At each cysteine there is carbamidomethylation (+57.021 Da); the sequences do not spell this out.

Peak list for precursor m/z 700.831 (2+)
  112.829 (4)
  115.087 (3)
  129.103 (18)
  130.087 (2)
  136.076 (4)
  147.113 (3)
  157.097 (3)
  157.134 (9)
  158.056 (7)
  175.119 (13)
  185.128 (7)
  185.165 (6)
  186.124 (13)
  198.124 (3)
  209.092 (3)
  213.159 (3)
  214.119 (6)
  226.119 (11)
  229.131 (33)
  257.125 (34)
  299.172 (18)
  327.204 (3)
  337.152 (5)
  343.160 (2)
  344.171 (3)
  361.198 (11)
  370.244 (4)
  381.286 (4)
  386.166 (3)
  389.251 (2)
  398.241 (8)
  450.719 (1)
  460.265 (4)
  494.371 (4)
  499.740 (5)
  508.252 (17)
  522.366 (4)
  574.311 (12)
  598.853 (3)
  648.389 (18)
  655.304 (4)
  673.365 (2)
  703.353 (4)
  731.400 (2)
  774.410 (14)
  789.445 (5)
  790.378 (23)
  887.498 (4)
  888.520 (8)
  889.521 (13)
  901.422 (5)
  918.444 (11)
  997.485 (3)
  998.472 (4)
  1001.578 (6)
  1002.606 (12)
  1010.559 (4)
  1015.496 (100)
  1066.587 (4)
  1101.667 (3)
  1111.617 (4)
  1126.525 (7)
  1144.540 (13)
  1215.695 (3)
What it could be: {"(+43.01)-GGVEPQSENVWR": "probable, 85%", "anything else": "outside chance, 15%"}
Formula: C59H89N19O21
Calculated monoisotopic mass: 1399.6480 Da
Explained intensity: 65%
Residues the ladder does not order: G1-G2
Fragment matches:
  112.829 (4) = ?
  115.087 (3) = ?
  129.103 (18) = internal-GV-CO
  130.087 (2) = ?
  136.076 (4) = ?
  147.113 (3) = ?
  157.097 (3) = internal-GV
  157.134 (9) = ?
  158.056 (7) = b(2)
  175.119 (13) = y(1)
  185.128 (7) = ?
  185.165 (6) = ?
  186.124 (13) = internal-NV-CO
  198.124 (3) = internal-PQ-CO
  209.092 (3) = ?
  213.159 (3) = ?
  214.119 (6) = internal-NV
  226.119 (11) = internal-PQ
  229.131 (33) = a(3)
  257.125 (34) = b(3)
  299.172 (18) = ?
  327.204 (3) = ?
  337.152 (5) = ?
  343.160 (2) = internal-ENV
  344.171 (3) = y(2)-NH3
  361.198 (11) = y(2)
  370.244 (4) = ?
  381.286 (4) = ?
  386.166 (3) = b(4)
  389.251 (2) = ?
  398.241 (8) = ?
  450.719 (1) = y(7)-H2O^2+
  460.265 (4) = y(3)
  494.371 (4) = ?
  499.740 (5) = y(8)-NH3^2+
  508.252 (17) = y(8)^2+
  522.366 (4) = ?
  574.311 (12) = y(4)
  598.853 (3) = ?
  648.389 (18) = ?
  655.304 (4) = internal-PQSENV
  673.365 (2) = ?
  703.353 (4) = y(5)
  731.400 (2) = ?
  774.410 (14) = ?
  789.445 (5) = ?
  790.378 (23) = y(6)
  887.498 (4) = ?
  888.520 (8) = ?
  889.521 (13) = ?
  901.422 (5) = y(7)-NH3
  918.444 (11) = y(7)
  997.485 (3) = y(8)-H2O
  998.472 (4) = y(8)-NH3
  1001.578 (6) = ?
  1002.606 (12) = ?
  1010.559 (4) = ?
  1015.496 (100) = y(8)
  1066.587 (4) = ?
  1101.667 (3) = ?
  1111.617 (4) = ?
  1126.525 (7) = y(9)-H2O
  1144.540 (13) = y(9)
  1215.695 (3) = ?

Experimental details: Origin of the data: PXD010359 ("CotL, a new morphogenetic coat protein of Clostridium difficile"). The material is from Clostridioides difficile 630. Recorded for this sample: strain: 630; material: spores; extract: total spore proteins, urea 8 M. The proteins were cleaved with trypsin. Precursors were fragmented using HCD; instrument: Q Exactive HF.